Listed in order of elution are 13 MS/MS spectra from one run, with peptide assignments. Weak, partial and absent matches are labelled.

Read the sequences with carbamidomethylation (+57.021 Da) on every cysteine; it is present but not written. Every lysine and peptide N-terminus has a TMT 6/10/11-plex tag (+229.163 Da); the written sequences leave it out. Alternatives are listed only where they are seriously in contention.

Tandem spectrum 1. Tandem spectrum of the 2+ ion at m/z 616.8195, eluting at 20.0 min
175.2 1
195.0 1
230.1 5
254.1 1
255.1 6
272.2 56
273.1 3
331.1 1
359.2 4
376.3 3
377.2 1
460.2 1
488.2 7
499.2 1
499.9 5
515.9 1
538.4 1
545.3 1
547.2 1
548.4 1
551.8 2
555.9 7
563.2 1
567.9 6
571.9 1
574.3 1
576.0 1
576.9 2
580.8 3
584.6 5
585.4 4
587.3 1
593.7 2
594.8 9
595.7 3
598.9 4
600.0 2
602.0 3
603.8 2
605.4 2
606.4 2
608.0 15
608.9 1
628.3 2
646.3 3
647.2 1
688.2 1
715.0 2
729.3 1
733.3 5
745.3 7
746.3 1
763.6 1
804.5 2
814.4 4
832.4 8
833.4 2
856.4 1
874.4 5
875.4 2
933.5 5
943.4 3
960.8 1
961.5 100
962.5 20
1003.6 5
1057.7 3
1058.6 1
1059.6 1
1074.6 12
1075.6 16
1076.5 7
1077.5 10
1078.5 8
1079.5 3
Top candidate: EEGTSVEPR, 0.99
Calculated mass: 1231.6247 Da | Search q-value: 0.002 | Measured neutral mass: 1231.624 Da
Peak labels: 255.1 y2-NH3, 272.2 y2, 359.2 b1, 488.2 b2, 608.0 precursor-H2O++, 628.3 b4-H2O, 646.3 b4, 647.2 b4 iso1, 733.3 b5, 745.3 y7, 746.3 y7 iso1, 804.5 a6, 814.4 b6-H2O, 832.4 b6, 833.4 b6 iso1, 874.4 y8, 875.4 y8 iso1, 933.5 a7, 943.4 b7-H2O, 961.5 b7, 962.5 b7 iso1

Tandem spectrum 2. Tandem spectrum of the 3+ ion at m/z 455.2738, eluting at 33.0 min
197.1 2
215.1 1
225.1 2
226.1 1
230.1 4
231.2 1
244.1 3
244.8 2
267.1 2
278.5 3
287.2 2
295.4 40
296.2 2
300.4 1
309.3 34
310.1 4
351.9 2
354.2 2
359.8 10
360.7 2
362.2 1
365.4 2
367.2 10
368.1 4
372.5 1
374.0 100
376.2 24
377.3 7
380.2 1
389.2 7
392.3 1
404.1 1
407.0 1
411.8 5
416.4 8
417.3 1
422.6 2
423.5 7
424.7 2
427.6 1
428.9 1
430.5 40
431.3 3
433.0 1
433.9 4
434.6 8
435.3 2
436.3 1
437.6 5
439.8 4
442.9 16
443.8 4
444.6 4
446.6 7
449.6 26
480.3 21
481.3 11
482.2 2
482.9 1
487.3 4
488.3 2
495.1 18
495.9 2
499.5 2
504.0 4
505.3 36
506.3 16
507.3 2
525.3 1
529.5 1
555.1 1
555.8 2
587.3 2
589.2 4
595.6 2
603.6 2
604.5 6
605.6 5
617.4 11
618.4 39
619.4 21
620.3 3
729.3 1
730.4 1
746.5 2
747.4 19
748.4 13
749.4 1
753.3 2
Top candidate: HIHELEK, 0.85
Calculated mass: 1362.8025 Da | Measured neutral mass: 1362.800 Da
Peak labels: 309.3 b3++, 367.2 b1, 374.0 b4++ or y4++, 376.2 y1, 377.3 y1 iso1, 430.5 b5++, 442.9 y5++, 449.6 precursor-H2O+++, 480.3 b2, 487.3 y2-H2O, 495.1 b6++, 505.3 y2, 506.3 y2 iso1, 617.4 b3, 618.4 y3, 747.4 y4

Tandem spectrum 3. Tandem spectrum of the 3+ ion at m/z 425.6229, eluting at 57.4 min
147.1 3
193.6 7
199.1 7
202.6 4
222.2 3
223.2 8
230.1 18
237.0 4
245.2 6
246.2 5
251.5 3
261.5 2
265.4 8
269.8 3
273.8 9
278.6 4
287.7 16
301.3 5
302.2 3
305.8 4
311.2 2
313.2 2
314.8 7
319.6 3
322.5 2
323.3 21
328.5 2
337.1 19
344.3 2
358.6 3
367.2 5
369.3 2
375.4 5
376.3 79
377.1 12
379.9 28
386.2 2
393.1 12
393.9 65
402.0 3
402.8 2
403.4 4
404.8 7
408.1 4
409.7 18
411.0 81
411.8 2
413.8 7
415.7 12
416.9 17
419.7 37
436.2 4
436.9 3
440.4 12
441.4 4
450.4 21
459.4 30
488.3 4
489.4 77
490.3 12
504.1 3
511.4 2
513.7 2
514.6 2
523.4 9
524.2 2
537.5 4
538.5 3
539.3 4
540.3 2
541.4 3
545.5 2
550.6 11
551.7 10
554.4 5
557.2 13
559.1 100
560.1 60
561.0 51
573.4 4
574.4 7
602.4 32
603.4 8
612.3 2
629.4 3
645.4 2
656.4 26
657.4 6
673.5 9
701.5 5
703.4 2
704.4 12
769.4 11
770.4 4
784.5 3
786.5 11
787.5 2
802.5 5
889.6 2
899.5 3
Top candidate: RSTVLIK, 0.99
Calculated mass: 1273.8488 Da | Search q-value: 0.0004 | Measured neutral mass: 1273.847 Da
Peak labels: 287.7 b3++, 337.1 b4++, 376.3 y1, 377.1 y1 iso1, 386.2 b1, 393.9 b5++, 419.7 precursor-H2O+++, 450.4 b6++, 489.4 y2, 490.3 y2 iso1, 557.2 b3-NH3, 574.4 b3, 602.4 y3, 603.4 y3 iso1, 673.5 b4, 701.5 y4, 786.5 b5, 787.5 b5 iso1, 802.5 y5, 889.6 y6, 899.5 b6

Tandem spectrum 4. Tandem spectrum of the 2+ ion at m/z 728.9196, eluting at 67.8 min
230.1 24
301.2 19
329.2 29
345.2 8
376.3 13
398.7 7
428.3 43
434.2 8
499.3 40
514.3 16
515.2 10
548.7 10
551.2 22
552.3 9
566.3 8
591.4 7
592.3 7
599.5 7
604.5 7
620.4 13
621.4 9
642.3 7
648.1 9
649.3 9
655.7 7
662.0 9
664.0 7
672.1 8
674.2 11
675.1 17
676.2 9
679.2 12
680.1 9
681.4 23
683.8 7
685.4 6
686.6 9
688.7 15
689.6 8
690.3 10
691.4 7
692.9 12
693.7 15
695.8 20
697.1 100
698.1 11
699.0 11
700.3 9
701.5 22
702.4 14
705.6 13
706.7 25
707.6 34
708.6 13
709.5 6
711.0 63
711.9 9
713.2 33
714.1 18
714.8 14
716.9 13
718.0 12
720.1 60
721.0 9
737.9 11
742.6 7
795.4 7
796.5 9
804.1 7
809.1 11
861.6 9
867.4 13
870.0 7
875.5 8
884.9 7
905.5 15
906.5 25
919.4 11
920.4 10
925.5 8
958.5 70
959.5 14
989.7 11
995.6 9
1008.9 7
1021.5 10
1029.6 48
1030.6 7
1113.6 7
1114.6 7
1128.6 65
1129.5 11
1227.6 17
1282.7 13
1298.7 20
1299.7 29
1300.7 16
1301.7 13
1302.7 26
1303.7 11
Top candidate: VVAPEAAQTSVR, 0.99
Calculated mass: 1455.8248 Da | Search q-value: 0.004 | Measured neutral mass: 1455.825 Da
Peak labels: 301.2 a1, 329.2 b1, 428.3 b2, 499.3 b3, 720.1 precursor-H2O++, 796.5 b6, 861.6 y8, 867.4 b7, 958.5 y9, 959.5 y9 iso1, 995.6 b8, 1029.6 y10, 1030.6 y10 iso1, 1128.6 y11, 1129.5 y11 iso1, 1282.7 b11

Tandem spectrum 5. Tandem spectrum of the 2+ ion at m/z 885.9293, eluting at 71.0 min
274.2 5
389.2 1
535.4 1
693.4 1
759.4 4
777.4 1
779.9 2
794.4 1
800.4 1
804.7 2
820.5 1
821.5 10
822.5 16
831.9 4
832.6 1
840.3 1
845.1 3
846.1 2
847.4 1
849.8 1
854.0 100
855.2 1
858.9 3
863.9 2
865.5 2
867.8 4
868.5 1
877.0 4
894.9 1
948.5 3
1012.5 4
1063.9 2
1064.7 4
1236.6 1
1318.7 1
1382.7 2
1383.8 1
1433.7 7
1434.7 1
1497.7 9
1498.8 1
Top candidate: SAFGTTAM[Oxidation]PGTDDVR, 0.90
Calculated mass: 1769.8457 Da | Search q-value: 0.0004 | Measured neutral mass: 1769.844 Da
Peak labels: 274.2 y2, 389.2 y3, 535.4 b3, 693.4 b5, 759.4 y7, 794.4 b6, 865.5 b7, 877.0 precursor-H2O++, 1012.5 b8, 1382.7 b12, 1383.8 b12 iso1, 1497.7 b13, 1498.8 b13 iso1

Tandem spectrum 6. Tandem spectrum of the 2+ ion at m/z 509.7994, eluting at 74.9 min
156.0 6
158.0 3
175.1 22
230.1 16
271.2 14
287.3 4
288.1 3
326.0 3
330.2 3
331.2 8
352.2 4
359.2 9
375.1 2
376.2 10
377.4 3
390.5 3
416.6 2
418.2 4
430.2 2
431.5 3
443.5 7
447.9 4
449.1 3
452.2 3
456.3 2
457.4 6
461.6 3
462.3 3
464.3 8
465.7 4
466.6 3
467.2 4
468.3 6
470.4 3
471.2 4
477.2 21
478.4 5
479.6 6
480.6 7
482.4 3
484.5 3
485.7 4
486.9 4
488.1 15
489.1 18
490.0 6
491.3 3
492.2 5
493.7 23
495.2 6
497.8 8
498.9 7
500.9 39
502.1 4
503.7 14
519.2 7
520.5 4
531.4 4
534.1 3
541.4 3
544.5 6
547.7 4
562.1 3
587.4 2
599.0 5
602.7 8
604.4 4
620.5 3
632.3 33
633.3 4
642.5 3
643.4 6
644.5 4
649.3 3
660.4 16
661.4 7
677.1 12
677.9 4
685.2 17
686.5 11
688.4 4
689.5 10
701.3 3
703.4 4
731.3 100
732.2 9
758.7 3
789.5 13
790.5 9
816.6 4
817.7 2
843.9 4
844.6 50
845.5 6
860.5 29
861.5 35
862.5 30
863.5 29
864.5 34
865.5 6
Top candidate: AVMEALR, 0.35; else MGLEALR, 0.15; else GPM[Oxidation]TVLR, 0.05
More than one sequence is compatible with the scan.
Measured neutral mass: 1017.584 Da
Peak labels (first sequence): 158.0 y1-NH3, 175.1 y1, 271.2 y2-NH3, 359.2 y3, 471.2 y4-NH3, 500.9 precursor-H2O++, 632.3 a4, 660.4 b4, 661.4 b4 iso1, 701.3 y6-NH3, 731.3 b5, 732.2 b5 iso1, 844.6 b6, 845.5 b6 iso1

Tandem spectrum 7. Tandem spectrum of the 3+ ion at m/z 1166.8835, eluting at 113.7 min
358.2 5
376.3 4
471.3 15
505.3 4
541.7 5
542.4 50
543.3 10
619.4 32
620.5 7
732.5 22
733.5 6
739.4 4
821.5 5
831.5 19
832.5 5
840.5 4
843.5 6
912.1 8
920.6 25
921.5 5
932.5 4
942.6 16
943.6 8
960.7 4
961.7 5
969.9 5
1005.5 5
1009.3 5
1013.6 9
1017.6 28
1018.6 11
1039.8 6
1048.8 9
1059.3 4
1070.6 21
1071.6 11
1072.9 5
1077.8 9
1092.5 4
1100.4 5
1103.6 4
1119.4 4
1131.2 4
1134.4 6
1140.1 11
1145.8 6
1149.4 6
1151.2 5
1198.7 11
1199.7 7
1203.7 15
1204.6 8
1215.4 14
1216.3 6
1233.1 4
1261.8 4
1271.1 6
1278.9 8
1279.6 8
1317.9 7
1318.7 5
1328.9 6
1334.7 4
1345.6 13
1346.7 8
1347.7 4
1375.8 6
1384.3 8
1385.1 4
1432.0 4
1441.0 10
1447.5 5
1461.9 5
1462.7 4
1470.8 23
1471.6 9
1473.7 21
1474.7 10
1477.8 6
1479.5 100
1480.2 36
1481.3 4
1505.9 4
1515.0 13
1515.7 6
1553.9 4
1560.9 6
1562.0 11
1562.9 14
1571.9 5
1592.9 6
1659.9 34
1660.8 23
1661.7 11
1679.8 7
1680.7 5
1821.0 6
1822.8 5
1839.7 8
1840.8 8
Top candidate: QLAPGM[Oxidation]VQQM[Oxidation]QSVCSDCNGEGEVINEK, 0.98
Calculated mass: 3497.6301 Da | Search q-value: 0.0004 | Measured neutral mass: 3497.629 Da
Peak labels: 358.2 b1, 376.3 y1, 471.3 b2, 505.3 y2, 542.4 b3, 543.3 b3 iso1, 619.4 y3, 620.5 y3 iso1, 732.5 y4, 733.5 y4 iso1, 739.4 y11++, 821.5 b13-H2O++, 831.5 y5, 832.5 y5 iso1, 840.5 y13++, 843.5 b6, 920.6 y14++, 942.6 b7, 960.7 y6, 969.9 y15++, 1013.6 y16++, 1017.6 y7, 1018.6 y7 iso1, 1070.6 b8, 1071.6 b8 iso1, 1077.8 y17++, 1151.2 y18++, 1198.7 b9, 1199.7 b9 iso1, 1203.7 y9, 1204.6 y9 iso1, 1215.4 y19++, 1278.9 y20++, 1334.7 b22++, 1345.6 b10, 1346.7 b10 iso1, 1384.3 b23++, 1441.0 b24++, 1473.7 b11, 1474.7 b11 iso1, 1477.8 y11, 1479.5 y24++, 1515.0 y25++, 1560.9 b12, 1592.9 y12, 1659.9 b13, 1660.8 b13 iso1, 1679.8 y13, 1680.7 y13 iso1, 1822.8 y14-NH3, 1839.7 y14, 1840.8 y14 iso1

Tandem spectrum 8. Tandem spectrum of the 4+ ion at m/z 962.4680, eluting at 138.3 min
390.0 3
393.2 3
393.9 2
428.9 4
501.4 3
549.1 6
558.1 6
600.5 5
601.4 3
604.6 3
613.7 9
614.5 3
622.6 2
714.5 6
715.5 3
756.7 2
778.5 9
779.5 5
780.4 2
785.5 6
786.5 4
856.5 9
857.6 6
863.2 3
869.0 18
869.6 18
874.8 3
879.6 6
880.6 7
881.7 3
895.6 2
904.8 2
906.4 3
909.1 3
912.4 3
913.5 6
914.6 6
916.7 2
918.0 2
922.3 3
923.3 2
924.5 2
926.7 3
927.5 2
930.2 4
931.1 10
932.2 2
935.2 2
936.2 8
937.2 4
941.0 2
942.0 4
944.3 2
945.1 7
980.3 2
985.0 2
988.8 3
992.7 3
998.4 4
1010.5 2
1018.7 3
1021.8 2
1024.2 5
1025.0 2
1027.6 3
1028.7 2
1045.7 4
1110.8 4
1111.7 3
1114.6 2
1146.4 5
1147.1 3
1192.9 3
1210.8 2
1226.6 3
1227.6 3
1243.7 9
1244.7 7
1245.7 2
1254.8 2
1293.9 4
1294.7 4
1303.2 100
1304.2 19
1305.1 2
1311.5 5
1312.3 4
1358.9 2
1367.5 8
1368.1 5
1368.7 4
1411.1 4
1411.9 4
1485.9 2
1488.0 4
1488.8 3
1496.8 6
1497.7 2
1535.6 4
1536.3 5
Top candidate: VTAVNAAGNSEPSEASNFISCREPSYTPGPPSAPR, 0.99
Calculated mass: 3845.8482 Da | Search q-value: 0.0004 | Measured neutral mass: 3845.843 Da
Peak labels: 501.4 b3, 600.5 b4, 613.7 y12++ or b11-H2O++, 714.5 b5, 715.5 b5 iso1, 778.5 y8, 779.5 y8 iso1, 785.5 b6, 786.5 b6 iso1, 856.5 b7, 857.6 b7 iso1, 869.0 y24+++, 913.5 b8, 1027.6 b9, 1028.7 b9 iso1, 1114.6 b10, 1243.7 b11, 1244.7 b11 iso1

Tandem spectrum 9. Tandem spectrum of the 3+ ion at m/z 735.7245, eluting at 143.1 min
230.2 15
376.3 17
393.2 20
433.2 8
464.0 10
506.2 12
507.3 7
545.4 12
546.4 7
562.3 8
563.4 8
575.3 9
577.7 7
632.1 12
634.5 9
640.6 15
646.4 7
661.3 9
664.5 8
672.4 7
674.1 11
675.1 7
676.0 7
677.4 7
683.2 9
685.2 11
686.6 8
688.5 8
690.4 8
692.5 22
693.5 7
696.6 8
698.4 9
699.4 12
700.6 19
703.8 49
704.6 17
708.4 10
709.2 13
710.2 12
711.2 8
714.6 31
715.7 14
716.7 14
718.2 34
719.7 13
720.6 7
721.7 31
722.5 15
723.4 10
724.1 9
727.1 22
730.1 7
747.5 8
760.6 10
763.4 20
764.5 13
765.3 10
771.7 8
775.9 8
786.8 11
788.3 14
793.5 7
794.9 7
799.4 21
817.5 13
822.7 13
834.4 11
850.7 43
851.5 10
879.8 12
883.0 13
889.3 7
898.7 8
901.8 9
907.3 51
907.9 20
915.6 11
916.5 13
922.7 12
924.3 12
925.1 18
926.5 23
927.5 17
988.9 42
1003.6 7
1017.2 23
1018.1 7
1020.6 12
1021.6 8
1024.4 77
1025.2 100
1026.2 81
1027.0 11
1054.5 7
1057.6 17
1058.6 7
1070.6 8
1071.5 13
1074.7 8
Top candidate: YLGAEYMQSVGNMRK, 0.99
Calculated mass: 2204.1488 Da | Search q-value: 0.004 | Measured neutral mass: 2204.152 Da
Peak labels: 376.3 y1, 393.2 b1, 506.2 b2, 563.4 b3, 634.5 b4, 640.6 y9++, 646.4 y3-NH3, 677.4 b10-H2O++, 686.6 b10++, 714.6 b11++, 721.7 y10++, 763.4 b5, 817.5 y5-NH3, 834.4 y5, 850.7 y13++, 907.3 y14++, 915.6 b14++ or y6-H2O, 916.5 y6-NH3, 926.5 b6, 927.5 b6 iso1, 1003.6 y7-NH3, 1020.6 y7, 1021.6 y7 iso1, 1057.6 b7, 1058.6 b7 iso1

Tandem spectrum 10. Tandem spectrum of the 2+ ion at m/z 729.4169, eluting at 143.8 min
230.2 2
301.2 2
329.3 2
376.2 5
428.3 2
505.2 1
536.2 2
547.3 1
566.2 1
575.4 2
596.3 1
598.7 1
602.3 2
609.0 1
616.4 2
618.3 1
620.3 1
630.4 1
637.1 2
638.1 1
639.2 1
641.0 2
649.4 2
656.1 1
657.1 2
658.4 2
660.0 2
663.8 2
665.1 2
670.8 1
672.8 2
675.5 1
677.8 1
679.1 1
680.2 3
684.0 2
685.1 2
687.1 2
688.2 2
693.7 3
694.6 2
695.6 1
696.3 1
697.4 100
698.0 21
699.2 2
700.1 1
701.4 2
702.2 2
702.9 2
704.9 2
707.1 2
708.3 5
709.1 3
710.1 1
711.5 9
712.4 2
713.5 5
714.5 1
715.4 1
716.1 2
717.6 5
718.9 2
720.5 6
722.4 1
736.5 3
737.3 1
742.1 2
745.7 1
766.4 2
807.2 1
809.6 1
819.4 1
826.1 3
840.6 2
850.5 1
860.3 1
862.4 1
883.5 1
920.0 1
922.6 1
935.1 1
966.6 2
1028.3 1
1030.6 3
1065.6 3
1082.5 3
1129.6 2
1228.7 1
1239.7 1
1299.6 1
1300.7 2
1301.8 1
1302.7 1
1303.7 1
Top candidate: VVFM[Oxidation]SLCK, 0.90
Calculated mass: 1456.8188 Da | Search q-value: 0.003 | Measured neutral mass: 1456.819 Da
Peak labels: 329.3 b1, 376.2 y1, 428.3 b2, 536.2 y2, 720.5 precursor-H2O++, 736.5 y4, 1030.6 y6, 1082.5 b7, 1129.6 y7

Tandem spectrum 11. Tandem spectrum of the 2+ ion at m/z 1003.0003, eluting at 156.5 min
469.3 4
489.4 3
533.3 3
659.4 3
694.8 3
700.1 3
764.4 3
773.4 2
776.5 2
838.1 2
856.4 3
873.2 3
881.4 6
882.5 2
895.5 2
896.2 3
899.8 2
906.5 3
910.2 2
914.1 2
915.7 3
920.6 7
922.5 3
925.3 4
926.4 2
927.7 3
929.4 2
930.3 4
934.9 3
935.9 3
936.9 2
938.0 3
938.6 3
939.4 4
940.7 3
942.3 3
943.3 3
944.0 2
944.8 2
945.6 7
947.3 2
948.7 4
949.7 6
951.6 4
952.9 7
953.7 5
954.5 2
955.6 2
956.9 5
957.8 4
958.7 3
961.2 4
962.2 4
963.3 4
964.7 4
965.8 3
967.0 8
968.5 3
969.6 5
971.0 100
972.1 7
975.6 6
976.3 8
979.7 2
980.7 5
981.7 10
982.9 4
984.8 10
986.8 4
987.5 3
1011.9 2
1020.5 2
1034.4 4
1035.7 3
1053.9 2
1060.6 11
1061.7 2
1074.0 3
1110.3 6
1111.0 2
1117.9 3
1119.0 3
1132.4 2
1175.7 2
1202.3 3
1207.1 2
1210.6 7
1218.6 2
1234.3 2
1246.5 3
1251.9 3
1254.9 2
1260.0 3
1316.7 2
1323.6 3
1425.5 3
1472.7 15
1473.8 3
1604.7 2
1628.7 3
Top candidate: M[Oxidation]GVPEADLCSPSDLLR, 0.90
Calculated mass: 2003.9859 Da | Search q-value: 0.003 | Measured neutral mass: 2003.986 Da
Peak labels: 533.3 b3, 945.6 b7, 1060.6 y9, 1061.7 y9 iso1, 1175.7 y10, 1218.6 b9, 1472.7 y13, 1473.8 y13 iso1, 1604.7 b13, 1628.7 y15

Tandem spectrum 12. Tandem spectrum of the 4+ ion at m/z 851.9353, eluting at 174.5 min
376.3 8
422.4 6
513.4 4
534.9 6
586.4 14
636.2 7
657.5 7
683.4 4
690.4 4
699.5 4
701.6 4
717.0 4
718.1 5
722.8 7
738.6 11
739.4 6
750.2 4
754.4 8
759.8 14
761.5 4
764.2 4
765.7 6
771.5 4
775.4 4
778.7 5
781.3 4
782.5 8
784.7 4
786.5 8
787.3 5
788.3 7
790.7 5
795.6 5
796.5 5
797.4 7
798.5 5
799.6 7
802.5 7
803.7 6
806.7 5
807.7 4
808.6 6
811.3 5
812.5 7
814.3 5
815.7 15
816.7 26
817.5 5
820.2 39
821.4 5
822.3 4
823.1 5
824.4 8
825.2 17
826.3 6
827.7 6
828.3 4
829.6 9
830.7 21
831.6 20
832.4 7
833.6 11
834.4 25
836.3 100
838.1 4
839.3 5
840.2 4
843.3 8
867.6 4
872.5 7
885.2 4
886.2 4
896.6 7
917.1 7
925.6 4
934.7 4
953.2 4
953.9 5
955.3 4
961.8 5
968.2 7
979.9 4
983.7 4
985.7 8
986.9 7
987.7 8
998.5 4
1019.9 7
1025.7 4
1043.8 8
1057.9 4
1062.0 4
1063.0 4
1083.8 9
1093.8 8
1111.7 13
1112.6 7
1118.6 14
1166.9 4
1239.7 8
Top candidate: VEPQLAEDQPVHGDLDLVM[Oxidation]NLM[Oxidation]DAHK, 0.99
Calculated mass: 3403.7158 Da | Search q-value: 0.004 | Measured neutral mass: 3403.712 Da
Peak labels: 376.3 y1, 513.4 y2, 683.4 b4, 699.5 y4, 796.5 b5, 815.7 b13++, 867.6 b6, 1043.8 b17++, 1083.8 y17++, 1111.7 b8, 1112.6 b8 iso1, 1239.7 b9

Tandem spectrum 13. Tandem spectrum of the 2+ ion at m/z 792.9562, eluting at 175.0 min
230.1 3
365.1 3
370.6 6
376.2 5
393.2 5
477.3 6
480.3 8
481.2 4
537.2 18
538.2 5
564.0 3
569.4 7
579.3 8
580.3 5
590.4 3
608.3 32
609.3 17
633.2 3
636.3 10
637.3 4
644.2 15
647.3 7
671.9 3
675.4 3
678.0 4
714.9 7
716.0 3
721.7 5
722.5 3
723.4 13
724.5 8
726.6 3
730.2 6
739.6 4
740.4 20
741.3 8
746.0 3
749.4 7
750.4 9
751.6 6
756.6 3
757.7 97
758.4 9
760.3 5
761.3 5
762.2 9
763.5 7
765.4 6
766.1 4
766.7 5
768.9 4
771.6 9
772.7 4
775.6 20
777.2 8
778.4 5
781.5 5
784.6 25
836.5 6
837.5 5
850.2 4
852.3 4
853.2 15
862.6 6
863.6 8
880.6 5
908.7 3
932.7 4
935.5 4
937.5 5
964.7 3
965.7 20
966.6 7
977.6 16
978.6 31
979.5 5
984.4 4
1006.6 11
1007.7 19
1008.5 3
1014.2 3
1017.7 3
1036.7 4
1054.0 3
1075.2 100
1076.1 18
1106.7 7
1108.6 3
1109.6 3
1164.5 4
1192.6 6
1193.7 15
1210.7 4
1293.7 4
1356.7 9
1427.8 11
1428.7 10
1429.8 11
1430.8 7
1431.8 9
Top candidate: YSVGLLDMTK, 0.90
Calculated mass: 1583.8999 Da | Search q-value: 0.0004 | Measured neutral mass: 1583.898 Da
Peak labels: 365.1 a1, 376.2 y1, 393.2 b1, 477.3 y2, 480.3 b2, 579.3 b3, 590.4 y3-H2O, 608.3 y3, 609.3 y3 iso1, 636.3 b4, 637.3 b4 iso1, 723.4 y4, 749.4 b5, 836.5 y5, 862.6 b6, 977.6 b7, 1006.6 y7, 1108.6 b8

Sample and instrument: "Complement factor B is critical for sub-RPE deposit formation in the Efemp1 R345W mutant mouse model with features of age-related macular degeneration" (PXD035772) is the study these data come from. Taxon: Mus musculus. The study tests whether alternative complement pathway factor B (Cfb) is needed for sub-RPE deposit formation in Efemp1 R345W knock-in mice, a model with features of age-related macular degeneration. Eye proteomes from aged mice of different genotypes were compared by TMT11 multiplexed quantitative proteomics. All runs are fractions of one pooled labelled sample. The digesting enzyme was trypsin. Run on Orbitrap Fusion Lumos, fragmented with CID. Fragment m/z values are accurate only to about 0.5.